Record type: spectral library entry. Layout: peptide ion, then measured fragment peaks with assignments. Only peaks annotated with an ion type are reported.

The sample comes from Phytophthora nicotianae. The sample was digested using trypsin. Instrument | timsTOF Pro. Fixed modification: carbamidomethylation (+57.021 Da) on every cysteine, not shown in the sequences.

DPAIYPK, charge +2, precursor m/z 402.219
#1 [244.169,26%] "y2"
#2 [282.183,4%] "int PAI"
#3 [284.129,10%] "b3"
#4 [397.211,11%] "b4"
#5 [407.230,48%] "y3"
#6 [445.248,5%] "int PAIY"
#7 [520.317,40%] "y4"
#8 [542.300,6%] "int PAIYP"
#9 [591.353,100%] "y5"
#10 [688.404,57%] "y6"
Match probability: 99%

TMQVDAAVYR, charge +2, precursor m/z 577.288
#1 [338.184,6%] "y2"
#2 [361.159,7%] "b3"
#3 [461.246,2%] "y8^2"
#4 [508.286,11%] "y4"
#5 [579.322,13%] "y5"
#6 [694.354,59%] "y6"
#7 [793.422,58%] "y7"
#8 [903.474,32%] "y8-H2O"
#9 [904.456,44%] "y8-NH3"
#10 [921.479,100%] "y8"
Match probability: 99%

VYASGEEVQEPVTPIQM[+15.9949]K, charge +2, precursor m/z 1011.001
#1 [422.209,1%] "y3"
#2 [607.279,2%] "b6"
#3 [632.346,16%] "y5"
#4 [733.392,9%] "y6"
#5 [736.319,4%] "b7"
#6 [807.392,2%] "a8"
#7 [835.386,5%] "b8"
#8 [879.933,2%] "y16^2"
#9 [929.513,12%] "y8"
#10 [963.444,4%] "b9"
#11 [1058.562,4%] "y9"
#12 [1092.487,8%] "b10"
#13 [1186.613,3%] "y10"
#14 [1285.698,2%] "y11"
#15 [1288.617,2%] "b12"
#16 [1389.670,2%] "b13"
#17 [1921.933,1%] "y17"
#18 [2021.003,100%] "p"
Match probability: 99%